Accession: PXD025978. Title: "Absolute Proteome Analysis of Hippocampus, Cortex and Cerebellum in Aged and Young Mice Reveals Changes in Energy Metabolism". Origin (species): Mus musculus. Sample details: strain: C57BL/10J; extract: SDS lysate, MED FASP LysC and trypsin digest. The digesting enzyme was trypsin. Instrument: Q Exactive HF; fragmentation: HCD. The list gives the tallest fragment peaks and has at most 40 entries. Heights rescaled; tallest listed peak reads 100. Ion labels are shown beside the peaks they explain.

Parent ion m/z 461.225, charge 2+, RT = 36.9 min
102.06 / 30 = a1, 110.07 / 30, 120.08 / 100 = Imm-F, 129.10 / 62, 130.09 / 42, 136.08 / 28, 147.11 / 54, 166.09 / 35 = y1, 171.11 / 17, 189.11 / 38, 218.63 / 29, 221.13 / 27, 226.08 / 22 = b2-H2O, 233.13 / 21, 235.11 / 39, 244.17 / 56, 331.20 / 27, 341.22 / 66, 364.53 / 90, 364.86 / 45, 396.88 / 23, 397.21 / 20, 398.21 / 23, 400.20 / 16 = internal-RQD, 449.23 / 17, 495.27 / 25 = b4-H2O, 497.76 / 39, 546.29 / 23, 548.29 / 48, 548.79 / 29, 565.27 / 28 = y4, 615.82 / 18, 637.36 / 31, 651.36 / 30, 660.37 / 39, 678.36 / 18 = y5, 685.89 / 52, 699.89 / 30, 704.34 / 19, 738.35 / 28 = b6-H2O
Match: ENIRQDF
Reliability: 95%
Not ruled out: none
Calculated mass: 920.4352 Da
Bonds covered: 3 of 6
Species: Mus musculus
Measured neutral mass: 920.435 Da